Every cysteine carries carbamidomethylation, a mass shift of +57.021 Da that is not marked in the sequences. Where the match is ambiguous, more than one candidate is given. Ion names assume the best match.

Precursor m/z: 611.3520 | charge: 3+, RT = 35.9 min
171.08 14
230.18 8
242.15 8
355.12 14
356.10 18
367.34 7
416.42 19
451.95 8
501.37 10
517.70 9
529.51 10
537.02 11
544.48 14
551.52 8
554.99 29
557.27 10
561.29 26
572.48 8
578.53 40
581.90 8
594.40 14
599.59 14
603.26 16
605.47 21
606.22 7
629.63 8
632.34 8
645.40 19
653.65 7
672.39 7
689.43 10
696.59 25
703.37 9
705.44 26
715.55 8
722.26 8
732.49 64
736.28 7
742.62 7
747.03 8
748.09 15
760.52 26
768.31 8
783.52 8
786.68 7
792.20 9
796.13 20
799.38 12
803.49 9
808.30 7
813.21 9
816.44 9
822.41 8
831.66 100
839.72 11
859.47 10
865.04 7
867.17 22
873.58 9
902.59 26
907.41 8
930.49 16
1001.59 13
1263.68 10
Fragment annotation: 416.42 = y(8) 2+; 451.95 = y(9) 2+; 501.37 = b(9) 2+; 537.02 = b(10) 2+; 572.48 = a(5); 594.40 = b(11) 2+; 605.47 = p-H2O 3+; 645.40 = y(6); 722.26 = b(13) 2+; 760.52 = y(7); 831.66 = y(8); 902.59 = y(9); 930.49 = b(8); 1001.59 = b(9)
Sequence: LYPLISRSAADVRVSGK
Match probability: 85%
Modified residues: none
Chemical formula: C81H138N24O24
Monoisotopic mass: 1831.0316 Da
Mass error: +1.4 ppm
Backbone bonds with an ion: 5 of 16
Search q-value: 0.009
Observed mass: 1831.034 Da
Residues whose order the peaks leave open: L1-S8, V12-R13, V14-K17

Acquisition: Sample: Pogona vitticeps. The sample was digested using trypsin. The mass spectrometer used for acquisition was Orbitrap Fusion Lumos. Expect fragment mass errors of up to 0.5 m/z.